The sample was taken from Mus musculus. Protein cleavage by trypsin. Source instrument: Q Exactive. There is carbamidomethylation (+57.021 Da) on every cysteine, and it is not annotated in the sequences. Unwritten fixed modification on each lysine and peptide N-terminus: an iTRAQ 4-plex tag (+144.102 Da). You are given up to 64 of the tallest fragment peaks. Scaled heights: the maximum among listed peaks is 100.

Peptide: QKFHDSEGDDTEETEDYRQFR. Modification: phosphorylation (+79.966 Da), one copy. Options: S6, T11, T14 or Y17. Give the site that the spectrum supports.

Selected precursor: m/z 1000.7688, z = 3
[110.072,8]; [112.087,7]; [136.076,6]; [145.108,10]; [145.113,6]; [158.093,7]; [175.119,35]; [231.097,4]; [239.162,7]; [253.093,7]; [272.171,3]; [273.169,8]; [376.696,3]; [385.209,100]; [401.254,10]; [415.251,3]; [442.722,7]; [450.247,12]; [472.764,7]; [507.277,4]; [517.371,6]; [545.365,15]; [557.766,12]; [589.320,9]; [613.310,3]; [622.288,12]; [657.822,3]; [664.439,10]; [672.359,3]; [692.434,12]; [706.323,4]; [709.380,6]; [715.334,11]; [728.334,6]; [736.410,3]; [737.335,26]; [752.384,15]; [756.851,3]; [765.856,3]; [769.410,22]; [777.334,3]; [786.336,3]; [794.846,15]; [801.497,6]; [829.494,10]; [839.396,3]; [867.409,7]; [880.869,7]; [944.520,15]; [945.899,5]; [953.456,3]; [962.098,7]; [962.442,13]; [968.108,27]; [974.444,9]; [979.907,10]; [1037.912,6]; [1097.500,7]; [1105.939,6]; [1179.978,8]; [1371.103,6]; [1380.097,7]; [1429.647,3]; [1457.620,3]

With the modification at S6, the peptide reads QKFHDS[Phospho]EGDDTEETEDYRQFR. ion(s): y11^2 at 737.335, y12^2 at 794.846 and y14^2 at 880.869 | fits: S6 | does not fit: T11. A modification at S6 accounts for y8^2 at 557.766, y11^2 at 737.335 and y12^2 at 794.846, whereas one at T14 does not. Modification at S6 explains y5^2 at 385.209, y11^2 at 737.335 and y5 at 769.410; modification at Y17 does not.

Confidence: high
Marked peaks: 110.072 Imm-H, 112.087 Imm-R-NH3, 136.076 Imm-Y, 145.108 whole tag, 158.093 y1-NH3, 175.119 y1, 231.097 int. TE, 253.093 int. HD, 273.169 b1, 376.696 y5-NH3^2, 385.209 y5^2, 415.251 b4^2, 442.722 y6^2, 450.247 y3, 472.764 b5^2, 507.277 b6-H3PO4^2, 517.371 a2, 545.365 b2, 557.766 y8^2, 589.320 y4-NH3, 622.288 y9^2, 657.822 b9-H3PO4^2, 664.439 a3, 672.359 int. KFHD, 692.434 b3, 715.334 b10-H3PO4^2, 728.334 y11-H2O^2, 737.335 y11^2, 752.384 y5-NH3, 765.856 b11-H3PO4^2, 769.410 y5, 786.336 y12-NH3^2, 794.846 y12^2, 801.497 a4, 829.494 b4, 867.409 y6-NH3, 880.869 y14^2, 944.520 b5, 968.108 prec-H3PO4^3, 979.907 y16-H3PO4^2, 1097.500 y8-NH3, 1105.939 y18-H3PO4^2, 1429.647 b10-H3PO4